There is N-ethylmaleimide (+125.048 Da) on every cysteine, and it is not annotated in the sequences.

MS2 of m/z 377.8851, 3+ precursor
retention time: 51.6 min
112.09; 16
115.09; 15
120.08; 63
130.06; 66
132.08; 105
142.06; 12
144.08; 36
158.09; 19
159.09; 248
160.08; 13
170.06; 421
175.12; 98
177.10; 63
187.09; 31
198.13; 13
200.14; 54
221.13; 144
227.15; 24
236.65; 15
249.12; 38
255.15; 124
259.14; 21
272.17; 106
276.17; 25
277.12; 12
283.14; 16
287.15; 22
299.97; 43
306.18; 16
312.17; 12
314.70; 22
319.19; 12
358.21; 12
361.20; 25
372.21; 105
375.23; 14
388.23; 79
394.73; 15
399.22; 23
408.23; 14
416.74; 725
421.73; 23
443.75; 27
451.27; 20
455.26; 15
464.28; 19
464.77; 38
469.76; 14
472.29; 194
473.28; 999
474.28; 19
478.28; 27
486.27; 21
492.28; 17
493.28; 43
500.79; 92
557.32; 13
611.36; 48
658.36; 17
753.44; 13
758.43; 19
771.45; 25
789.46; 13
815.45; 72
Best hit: WLGFRPVTR 99%
Molecular formula: C54H82N16O11 | Calculated monoisotopic mass: 1130.6349 Da | Precursor mass error: -1.3 ppm | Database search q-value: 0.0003 | Neutral mass: 1130.633 Da | Order not fixed by the main ion series: none
Ions assigned: y1 at 175.12, y2 at 276.17, y3 at 375.23, y4 at 472.29, y4^2 at 236.65, y5^2 at 314.70, y6^2 at 388.23, y7^2 at 416.74, y8^2 at 473.28, y1-17 at 158.09, y2-17 at 259.14, y3-17 at 358.21, y4-17 at 455.26, y5-17 at 611.36, y5-17^2 at 306.18, y6-17 at 758.43, y7-17 at 815.45, y7-17^2 at 408.23, y8-18^2 at 464.28, y8-17^2 at 464.77, a2 at 272.17, precursor-17^3 at 372.21, internal GFR at 361.20, internal LGFR at 474.28, R-17 immonium at 112.09, F immonium at 120.08, W immonium at 159.09

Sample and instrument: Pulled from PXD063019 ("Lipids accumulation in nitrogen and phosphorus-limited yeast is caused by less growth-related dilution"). The study covers Yarrowia lipolytica and Rhodotorula toruloides. Conditions of this sample: strain: IFO0880; material: cells; method: label-free data-dependent acquisition, Orbitrap Fusion Lumos. Cleaved with trypsin. Fragmented by HCD.